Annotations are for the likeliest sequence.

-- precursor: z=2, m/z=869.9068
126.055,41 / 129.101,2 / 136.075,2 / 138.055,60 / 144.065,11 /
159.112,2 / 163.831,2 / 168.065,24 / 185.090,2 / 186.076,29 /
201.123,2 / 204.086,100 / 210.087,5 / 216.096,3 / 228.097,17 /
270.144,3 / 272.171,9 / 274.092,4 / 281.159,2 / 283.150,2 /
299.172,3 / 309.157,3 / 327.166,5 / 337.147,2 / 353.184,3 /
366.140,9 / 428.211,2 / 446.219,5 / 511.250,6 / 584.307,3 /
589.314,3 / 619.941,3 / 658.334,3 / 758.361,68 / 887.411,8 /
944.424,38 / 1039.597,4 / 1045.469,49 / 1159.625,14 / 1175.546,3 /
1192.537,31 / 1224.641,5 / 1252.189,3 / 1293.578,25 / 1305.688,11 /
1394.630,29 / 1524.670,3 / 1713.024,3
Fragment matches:
272.171  y2 +PR
758.361  y6
887.411  y7 +E
944.424  y8 +G
1045.469  y9 +T
1394.630  y12 +TTF
446.219  b5
1192.537  b12
1293.578  b13 +T
228.097  b3-H2O
327.166  b4-H2O
428.211  b5-H2O
201.123  int(VT)
216.096  int(NT)
Proposed sequence: ASSVTTFTGEPNTC(pam)PR - 55%
Observed mass: 1737.799 Da

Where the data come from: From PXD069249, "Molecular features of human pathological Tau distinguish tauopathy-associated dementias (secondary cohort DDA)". The origin of the sample is Homo sapiens. Proteins were digested with trypsin. Run on Q Exactive HF, fragmented with HCD.